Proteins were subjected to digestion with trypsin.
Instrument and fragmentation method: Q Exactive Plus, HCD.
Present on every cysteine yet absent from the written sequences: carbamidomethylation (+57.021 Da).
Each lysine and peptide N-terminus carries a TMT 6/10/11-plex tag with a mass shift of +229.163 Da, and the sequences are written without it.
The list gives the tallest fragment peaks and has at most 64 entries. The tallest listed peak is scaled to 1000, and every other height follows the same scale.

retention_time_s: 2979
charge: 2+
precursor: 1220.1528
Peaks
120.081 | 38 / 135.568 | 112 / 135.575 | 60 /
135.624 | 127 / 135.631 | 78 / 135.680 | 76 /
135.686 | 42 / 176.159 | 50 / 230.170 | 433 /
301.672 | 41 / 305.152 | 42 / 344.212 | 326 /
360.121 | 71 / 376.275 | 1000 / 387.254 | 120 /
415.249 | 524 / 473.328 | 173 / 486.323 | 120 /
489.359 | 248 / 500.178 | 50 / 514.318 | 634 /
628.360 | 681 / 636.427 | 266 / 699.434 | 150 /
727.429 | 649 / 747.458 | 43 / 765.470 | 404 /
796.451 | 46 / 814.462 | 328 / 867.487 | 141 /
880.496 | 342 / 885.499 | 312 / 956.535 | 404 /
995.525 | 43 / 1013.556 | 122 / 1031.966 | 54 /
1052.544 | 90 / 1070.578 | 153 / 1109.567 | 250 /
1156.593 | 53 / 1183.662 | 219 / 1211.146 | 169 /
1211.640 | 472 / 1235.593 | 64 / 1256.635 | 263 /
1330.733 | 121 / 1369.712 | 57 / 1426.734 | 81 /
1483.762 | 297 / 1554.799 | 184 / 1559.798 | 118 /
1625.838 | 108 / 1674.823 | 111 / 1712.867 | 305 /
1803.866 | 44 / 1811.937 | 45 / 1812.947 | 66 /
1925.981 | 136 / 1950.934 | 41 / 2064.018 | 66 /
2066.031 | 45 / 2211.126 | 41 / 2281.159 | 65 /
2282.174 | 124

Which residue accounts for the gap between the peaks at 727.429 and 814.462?
The gap amounts to 87.033; the matching residue is serine (S) at residue mass 87.032.

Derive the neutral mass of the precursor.
That works out to 2438.291 Da: (m/z − 1.00728) × 2.

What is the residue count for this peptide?
A total of 20 residues.

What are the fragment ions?
376.275 [y1], 489.359 [y2], 636.427 [y3], 765.470 [y4], 880.496 [y5], 995.525 [y6], 1052.544 [y7], 1109.567 [y8], 1256.635 [y9], 1369.712 [y10], 1426.734 [y11], 1483.762 [y12], 1554.799 [y13], 1625.838 [y14], 1712.867 [y15], 1811.937 [y16], 1925.981 [y17], 344.212 [b1], 415.249 [b2], 514.318 [b3], 628.360 [b4], 727.429 [b5], 814.462 [b6], 885.499 [b7], 956.535 [b8], 1013.556 [b9], 1070.578 [b10], 1183.662 [b11], 1330.733 [b12], 1559.798 [b15], 1674.823 [b16], 1803.866 [b17], 1950.934 [b18], 2064.018 [b19], 747.458 [y4-H2O], 796.451 [b6-H2O], 867.487 [b7-H2O], 387.254 [a2], 486.323 [a3], 699.434 [a5], 1211.146 [p-H2O++], 1211.640 [p-NH3++], 120.081 [imm F], 230.170 [whole tag], 1812.947 [y16 13C]

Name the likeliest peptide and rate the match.
NAVNVSAAGGIFGGDDEFIK, 99%

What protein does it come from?
Outer membrane protein assembly factor BamA (bamA, A0A6P1ZCM2), residues 715 to 734.

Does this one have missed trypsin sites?
It has none.

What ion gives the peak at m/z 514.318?
The peak at m/z 514.318 is assigned to b3, which represents the first 3 residues (NAV), charge 1+.